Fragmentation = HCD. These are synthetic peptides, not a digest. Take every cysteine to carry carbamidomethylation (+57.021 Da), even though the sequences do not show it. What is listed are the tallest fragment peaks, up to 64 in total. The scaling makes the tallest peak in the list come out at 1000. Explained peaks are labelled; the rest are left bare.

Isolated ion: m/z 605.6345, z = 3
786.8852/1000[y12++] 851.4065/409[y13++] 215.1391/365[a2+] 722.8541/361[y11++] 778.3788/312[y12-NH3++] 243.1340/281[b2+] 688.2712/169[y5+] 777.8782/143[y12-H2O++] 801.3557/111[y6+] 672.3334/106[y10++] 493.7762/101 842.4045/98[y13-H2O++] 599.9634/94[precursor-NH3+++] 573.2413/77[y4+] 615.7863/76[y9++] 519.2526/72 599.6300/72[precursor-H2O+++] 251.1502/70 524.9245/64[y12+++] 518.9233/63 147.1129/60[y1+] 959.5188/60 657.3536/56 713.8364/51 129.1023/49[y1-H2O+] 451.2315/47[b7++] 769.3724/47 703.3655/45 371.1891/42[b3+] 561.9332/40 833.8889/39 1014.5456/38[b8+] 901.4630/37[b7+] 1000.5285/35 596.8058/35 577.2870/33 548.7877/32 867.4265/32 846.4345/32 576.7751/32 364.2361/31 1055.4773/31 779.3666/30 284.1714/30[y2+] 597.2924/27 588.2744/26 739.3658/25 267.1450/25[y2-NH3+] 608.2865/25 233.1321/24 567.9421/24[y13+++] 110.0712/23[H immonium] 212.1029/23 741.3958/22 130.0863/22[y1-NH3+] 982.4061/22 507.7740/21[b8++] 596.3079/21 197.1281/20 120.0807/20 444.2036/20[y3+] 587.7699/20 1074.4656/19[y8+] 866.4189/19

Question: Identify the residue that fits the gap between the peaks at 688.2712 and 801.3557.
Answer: Peak-to-peak difference 113.0845; matches leucine or isoleucine (L/I), residue mass 113.0841.

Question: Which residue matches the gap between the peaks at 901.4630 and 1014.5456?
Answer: With a residue mass of 113.0841, leucine or isoleucine (L/I) matches the gap of 113.0826.

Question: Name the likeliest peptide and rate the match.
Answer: LEQTIRCLLDECHK (99%)